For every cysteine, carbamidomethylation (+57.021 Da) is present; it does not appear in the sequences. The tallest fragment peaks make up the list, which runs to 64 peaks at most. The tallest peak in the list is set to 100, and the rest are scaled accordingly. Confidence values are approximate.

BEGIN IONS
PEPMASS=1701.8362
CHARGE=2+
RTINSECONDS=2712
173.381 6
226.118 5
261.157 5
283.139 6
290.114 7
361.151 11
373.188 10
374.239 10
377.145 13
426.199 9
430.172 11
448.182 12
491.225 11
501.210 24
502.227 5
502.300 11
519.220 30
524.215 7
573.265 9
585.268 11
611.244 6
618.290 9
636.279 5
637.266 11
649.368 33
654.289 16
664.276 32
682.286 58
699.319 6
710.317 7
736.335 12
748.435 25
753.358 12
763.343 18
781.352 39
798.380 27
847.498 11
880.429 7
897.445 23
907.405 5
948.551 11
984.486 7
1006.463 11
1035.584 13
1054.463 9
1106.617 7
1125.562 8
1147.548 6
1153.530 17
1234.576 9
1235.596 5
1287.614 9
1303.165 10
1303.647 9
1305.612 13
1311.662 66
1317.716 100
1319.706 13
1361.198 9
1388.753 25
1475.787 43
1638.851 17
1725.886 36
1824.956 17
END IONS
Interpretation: SAW[Dioxidation]AAYVPGAFPDNVVSYSAPNASTVVFQLNK [fairly high]
Modified residues: dioxidation on W3
Calculated mass: 3401.6568 Da
Mass error: +0.3 ppm
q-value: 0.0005
Organism: Ferrimicrobium acidiphilum
Observed mass: 3401.658 Da
Residues the ladder does not order: S1-W3, P8-A10, P12-V15, P21-N22, N31-K32
Assignments: y2 = 261.157 | y3 = 374.239 | y4 = 502.300 | y5 = 649.368 | y6 = 748.435 | y7 = 847.498 | y8 = 948.551 | y9 = 1035.584 | y10 = 1106.617 | y12 = 1317.716 | y13 = 1388.753 | y14 = 1475.787 | y15 = 1638.851 | y16 = 1725.886 | y17 = 1824.956 | y25++ = 1311.662 | y26++ = 1361.198 | b3 = 377.145 | b4 = 448.182 | b5 = 519.220 | b6 = 682.286 | b7 = 781.352 | b10 = 1006.463 | b11 = 1153.530 | b4-H2O = 430.172 | b5-H2O = 501.210 | b6-H2O = 664.276 | b7-H2O = 763.343 | a5 = 491.225 | a6 = 654.289 | a7 = 753.358 | int. PGA = 226.118 | int. APN = 283.139 | int. AW[Dioxidation] = 290.114 | int. AW[Dioxidation]A = 361.151 | int. PGAF = 373.188 | int. PDNV = 426.199 | int. W[Dioxidation]AAY = 524.215 | int. PGAFPD = 585.268

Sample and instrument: Source species: Ferrimicrobium acidiphilum DSM 19497. Sample conditions: strain: DSM 19497; material: cells. Proteins were cut into peptides with trypsin. Instrument used: Orbitrap Fusion. Fragmentation used: HCD.